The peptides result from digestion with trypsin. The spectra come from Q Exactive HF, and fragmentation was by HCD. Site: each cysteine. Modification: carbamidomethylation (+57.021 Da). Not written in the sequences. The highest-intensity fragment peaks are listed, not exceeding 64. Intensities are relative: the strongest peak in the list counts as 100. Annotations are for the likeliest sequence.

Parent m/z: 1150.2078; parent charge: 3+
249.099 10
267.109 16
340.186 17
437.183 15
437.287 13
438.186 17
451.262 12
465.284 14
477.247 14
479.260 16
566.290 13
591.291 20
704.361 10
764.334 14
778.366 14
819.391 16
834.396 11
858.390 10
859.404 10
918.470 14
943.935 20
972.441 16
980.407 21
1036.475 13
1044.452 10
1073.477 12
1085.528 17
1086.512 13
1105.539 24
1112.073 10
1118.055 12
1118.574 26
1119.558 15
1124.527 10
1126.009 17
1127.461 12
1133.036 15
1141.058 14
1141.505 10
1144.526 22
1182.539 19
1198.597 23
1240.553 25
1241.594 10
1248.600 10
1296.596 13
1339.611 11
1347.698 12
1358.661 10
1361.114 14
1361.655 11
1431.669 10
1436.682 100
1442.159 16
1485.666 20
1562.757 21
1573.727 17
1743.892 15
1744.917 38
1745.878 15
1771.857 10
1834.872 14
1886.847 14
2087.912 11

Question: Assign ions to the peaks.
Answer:
249.099: int. EH-H2O
267.109: int. EH
438.186: y7-H2O^2
451.262: a4
479.260: b4
566.290: b5
591.291: b10-NH3^2
764.334: y6
778.366: y13-H2O^2
858.390: b7
943.935: y16^2
972.441: b8
980.407: y8
1036.475: y26^3
1044.452: y18^2
1085.528: b9
1126.009: y19^2
1127.461: y9
1144.526: prec-NH3^3
1182.539: y20^2
1198.597: b10
1240.553: y10
1339.611: y11
1361.655: b11
1431.669: b12-NH3
1436.682: y12
1442.159: y24^2
1485.666: y25^2
1562.757: b13
1573.727: y13
1886.847: y16
2087.912: y18

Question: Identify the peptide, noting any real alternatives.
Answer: IVEHSYENILYSNPSEHPVLFSESSWNDR, 99%